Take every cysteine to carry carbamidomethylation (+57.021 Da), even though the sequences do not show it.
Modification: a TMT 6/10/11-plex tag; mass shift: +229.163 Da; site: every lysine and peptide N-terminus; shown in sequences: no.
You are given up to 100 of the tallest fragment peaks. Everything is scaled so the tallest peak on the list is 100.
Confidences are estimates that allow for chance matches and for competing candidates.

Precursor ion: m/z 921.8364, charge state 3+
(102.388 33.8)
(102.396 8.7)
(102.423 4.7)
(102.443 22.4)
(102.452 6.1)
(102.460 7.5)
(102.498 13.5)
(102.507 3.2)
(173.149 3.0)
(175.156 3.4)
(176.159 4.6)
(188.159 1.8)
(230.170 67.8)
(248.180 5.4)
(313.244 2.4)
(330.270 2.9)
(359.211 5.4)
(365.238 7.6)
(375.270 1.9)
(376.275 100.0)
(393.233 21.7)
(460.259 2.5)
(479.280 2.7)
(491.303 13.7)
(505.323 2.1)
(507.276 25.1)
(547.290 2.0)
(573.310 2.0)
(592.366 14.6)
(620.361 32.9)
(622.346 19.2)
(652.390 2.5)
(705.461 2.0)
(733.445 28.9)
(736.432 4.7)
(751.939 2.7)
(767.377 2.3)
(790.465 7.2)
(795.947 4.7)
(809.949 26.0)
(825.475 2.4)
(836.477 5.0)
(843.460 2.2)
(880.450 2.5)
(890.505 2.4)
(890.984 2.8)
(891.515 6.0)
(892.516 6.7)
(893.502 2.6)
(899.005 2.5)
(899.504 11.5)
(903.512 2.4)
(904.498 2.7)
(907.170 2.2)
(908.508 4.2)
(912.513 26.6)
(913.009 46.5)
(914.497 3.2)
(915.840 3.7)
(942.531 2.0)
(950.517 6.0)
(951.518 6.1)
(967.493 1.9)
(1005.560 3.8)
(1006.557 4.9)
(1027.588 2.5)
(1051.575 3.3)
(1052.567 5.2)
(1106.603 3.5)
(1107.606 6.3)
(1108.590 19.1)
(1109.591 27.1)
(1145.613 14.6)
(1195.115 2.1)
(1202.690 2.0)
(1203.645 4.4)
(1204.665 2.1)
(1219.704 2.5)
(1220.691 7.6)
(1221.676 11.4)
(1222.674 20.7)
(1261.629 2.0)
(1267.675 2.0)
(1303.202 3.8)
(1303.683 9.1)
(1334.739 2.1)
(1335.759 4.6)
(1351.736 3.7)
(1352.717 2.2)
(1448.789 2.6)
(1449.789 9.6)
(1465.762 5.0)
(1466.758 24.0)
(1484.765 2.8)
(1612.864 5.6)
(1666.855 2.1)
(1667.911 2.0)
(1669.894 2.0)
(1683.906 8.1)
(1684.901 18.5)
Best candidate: ETSYGLSFFKPQPGNFEK - firm
Modified residues: only the fixed ones
Chemical formula: C121[13C]12H198N25[15N]3O35
Precursor mass error: -0.5 ppm
Share of listed intensity explained: 27%
Bonds covered: 13 of 17
Source protein: Sorting and assembly machinery component 50 homolog (Samm50, Q6AXV4)
Protein positions: 169-186
Organism: Rattus norvegicus
Measured neutral mass: 2762.487 Da
Assignments: y1 at 376.275, y2 at 505.323, y3 at 652.390, y8 at 1145.613, y8²⁺ at 573.310, y9²⁺ at 751.939, y10²⁺ at 825.475, y11²⁺ at 899.005, y12²⁺ at 942.531, y14²⁺ at 1027.588, b1 at 359.211, b2 at 460.259, b3 at 547.290, b5 at 767.377, b6 at 880.450, b7 at 967.493, b9 at 1261.629, b10²⁺ at 809.949, y11-NH3²⁺ at 890.505, p-H2O³⁺ at 915.840, intact tag at 230.170
Further peaks fit a co-eluting peptide: YNILGTNTIMDK, 2+, precursor 921.02. Ions: y2 at 491.303, b2 at 507.276, b3 at 620.361, y3 at 622.346, b4 at 733.445, b5 at 790.465, y5 at 836.477, b6 at 891.515, y6 at 950.517, b7 at 1005.560, b8 at 1106.603, y8 at 1108.590, y9 at 1221.676, y11 at 1448.789, b11 at 1465.762

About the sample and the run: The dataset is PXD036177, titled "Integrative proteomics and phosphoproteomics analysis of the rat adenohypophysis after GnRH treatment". Species: Rattus norvegicus. Conditions of this sample: material: adenohypophysis; multiplexed conditions: negative control and GnRH (gonadorelin) treated. Digestion of the proteins employed trypsin. The instrument was Q Exactive HF, and the fragmentation method was HCD.